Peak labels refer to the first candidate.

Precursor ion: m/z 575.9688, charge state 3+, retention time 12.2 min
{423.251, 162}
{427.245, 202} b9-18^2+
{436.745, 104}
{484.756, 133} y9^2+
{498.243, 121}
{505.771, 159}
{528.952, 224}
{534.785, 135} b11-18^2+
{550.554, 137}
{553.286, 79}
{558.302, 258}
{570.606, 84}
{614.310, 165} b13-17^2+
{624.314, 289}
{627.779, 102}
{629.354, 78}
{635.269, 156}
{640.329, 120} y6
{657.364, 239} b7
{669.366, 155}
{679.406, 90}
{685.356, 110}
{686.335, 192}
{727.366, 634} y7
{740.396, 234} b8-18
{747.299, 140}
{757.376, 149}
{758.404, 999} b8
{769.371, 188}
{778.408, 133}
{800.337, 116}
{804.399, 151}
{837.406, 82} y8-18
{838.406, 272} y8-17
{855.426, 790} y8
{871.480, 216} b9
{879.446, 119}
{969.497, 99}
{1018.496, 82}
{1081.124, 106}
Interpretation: TGKAAEVTIQSTGTFSK - good
PTMs: none
Chemical formula: C74H124N20O27
Mass error: -5.7 ppm
Bonds covered: 5 of 16

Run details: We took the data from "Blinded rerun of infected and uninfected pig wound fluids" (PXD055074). The specimen is from Sus scrofa domesticus. Conditions of this sample: material: wound fluid from dressing; time: 24 hours post infection (day 1); extract: endogenous peptides (30 kDa filtrate). Proteins were proteolysed with trypsin. Mass spectrometer: timsTOF HT.